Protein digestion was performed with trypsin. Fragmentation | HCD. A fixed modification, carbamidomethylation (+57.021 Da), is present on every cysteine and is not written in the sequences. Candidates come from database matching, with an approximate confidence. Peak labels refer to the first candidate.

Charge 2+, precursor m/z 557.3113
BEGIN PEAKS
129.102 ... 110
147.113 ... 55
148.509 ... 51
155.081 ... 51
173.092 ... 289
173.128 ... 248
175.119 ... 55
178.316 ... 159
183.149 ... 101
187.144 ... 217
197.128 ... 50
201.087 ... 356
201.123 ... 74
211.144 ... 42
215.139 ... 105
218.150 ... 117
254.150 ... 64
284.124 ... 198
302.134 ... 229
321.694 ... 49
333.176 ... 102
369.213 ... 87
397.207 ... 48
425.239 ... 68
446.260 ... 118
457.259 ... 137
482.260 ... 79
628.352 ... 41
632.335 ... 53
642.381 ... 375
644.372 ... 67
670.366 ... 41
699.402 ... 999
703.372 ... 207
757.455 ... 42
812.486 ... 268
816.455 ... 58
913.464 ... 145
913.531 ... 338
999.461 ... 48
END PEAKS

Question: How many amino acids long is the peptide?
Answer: 11 amino acid residues.

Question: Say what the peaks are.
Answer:
ion	m/z
y1 +K	147.113
y2 +A	218.150
y3 +D	333.176
y4 +L	446.260
y6 +PV	642.381
y6(2+)	321.694
y7 +G	699.402
y8 +L	812.486
y9 +T	913.531
b2 +AE	201.087
b3 +T	302.134
y1-H2O	129.102
y2-NH3	201.123
b3-H2O	284.124
b4-H2O	397.207
a2	173.092
internal GP	155.081
internal TL-CO	187.144
internal PV	197.128
internal TL	215.139
internal GPV	254.150
internal TLGP	369.213
internal PVLD	425.239

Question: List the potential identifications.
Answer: AETLGPVLDAK
Confidence: 0.99

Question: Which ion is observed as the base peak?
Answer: For m/z 699.402, the assignment is y7: the last 7 residues (GPVLDAK), charge 1+.

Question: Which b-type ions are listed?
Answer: b2 and b3.

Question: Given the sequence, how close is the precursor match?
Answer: The calculated m/z is 557.3111, so the error is +0.3 ppm.